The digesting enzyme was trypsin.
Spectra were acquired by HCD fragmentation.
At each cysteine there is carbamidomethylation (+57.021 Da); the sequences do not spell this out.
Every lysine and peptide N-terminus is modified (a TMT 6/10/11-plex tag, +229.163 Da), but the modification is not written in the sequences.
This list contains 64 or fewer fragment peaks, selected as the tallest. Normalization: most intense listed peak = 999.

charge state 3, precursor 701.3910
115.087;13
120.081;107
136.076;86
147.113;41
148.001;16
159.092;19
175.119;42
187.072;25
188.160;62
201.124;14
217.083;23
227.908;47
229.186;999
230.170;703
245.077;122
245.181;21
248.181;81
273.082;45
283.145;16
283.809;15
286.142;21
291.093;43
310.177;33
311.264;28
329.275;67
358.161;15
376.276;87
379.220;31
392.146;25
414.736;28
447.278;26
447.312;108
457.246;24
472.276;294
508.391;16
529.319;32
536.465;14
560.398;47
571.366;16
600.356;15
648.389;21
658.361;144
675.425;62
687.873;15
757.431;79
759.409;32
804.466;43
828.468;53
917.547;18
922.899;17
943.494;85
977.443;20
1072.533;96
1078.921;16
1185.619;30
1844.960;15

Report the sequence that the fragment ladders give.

Precursor (3+) at m/z 701.3910: neutral mass 2101.151 Da.

y ions: C-terminus first, starting mass water plus a proton (19.018):
y1 376.276: +357.258 = K(+229.16)
y2 447.312: +71.036 = A
y3 560.398: +113.086 = L/I
y4 675.425: +115.027 = a mass that would fit D
y5 804.466: +129.041 = E
y6 917.547: +113.081 = L/I
Delta (MH+ - last y): 1184.61 = an unassigned stretch

b series, reading in from the N-terminus, initial value a proton (1.007):
b 529.319: +528.312 = a gap that fits L/I + W, after taking off the terminal +229.16 (order open)
b 658.361: +129.042 = E
b 757.431: +99.070 = V
b 828.468: +71.037 = A
b 943.494: +115.026 = D
b 1072.533: +129.039 = E
b 1185.619: +113.086 = L/I

Combined: [gap 528.312]EVADELLE[gap 115.027]LAK. These steps give only the mass of each gap. I and L are not distinguished.

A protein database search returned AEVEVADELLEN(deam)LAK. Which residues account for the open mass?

The gap of 528.312 is (tmt)-AEV, calculated 528.311.
The gap of 115.027 is N(deam), calculated 115.027.
The whole peptide comes to 2101.156 Da, against 2101.151 measured.

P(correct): 99%
Fragment ions:
cleaved tag 230.170
int VAD 286.142
int EVE 358.161
y1 376.276
y2 447.312
b3 529.319
y3 560.398
b4 658.361
y4 675.425
b5 757.431
y5 804.466
b6 828.468
y6 917.547
b7 943.494
b8 1072.533
b9 1185.619